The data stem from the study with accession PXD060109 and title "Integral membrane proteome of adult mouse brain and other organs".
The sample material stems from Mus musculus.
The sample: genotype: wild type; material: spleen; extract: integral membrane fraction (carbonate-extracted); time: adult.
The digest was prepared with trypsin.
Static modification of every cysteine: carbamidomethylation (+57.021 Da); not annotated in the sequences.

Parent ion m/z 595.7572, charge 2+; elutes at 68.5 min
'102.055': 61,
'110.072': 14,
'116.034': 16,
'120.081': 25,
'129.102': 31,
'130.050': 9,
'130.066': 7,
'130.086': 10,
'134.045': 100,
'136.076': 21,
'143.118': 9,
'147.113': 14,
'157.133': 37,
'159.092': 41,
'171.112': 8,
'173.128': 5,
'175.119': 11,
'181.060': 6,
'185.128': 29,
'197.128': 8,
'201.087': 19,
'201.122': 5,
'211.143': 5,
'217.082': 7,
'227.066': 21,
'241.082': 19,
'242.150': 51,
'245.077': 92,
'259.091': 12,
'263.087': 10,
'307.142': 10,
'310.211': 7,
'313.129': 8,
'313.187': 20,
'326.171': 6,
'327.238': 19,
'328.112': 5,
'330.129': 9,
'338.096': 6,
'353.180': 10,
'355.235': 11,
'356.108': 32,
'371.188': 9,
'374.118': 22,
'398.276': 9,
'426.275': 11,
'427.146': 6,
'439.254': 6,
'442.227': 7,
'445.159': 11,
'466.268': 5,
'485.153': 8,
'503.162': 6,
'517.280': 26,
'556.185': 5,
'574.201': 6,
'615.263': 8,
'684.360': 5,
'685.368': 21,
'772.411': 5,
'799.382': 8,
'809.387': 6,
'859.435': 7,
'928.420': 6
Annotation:
  134.045 y1 +D
  263.087 y2 +E
  185.128 b2 +AL
  242.150 b3 +G
  355.235 b4 +L
  426.275 b5 +A
  684.360 b7 +EE
  799.382 b8 +D
  928.420 b9 +E
  116.034 y1-H2O
  245.077 y2-H2O
  374.118 y3-H2O
  157.133 a2
  327.238 a4
  398.276 a5
  330.129 int(AEE)
  445.159 int(AEED)
  503.162 int(EEDE)
  102.055 immonium E
Putative IDs:
1. ALGLAEEDEED	almost certain, 99%
Modifications: none; Explained intensity: 49%; Cleavages seen: 8 of 10; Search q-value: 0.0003; Protein match: Metaxin-1 (Mtx1, P47802); Location: 307-317; Precursor neutral mass: 1189.500 Da; Residues whose order the peaks leave open: A1-L2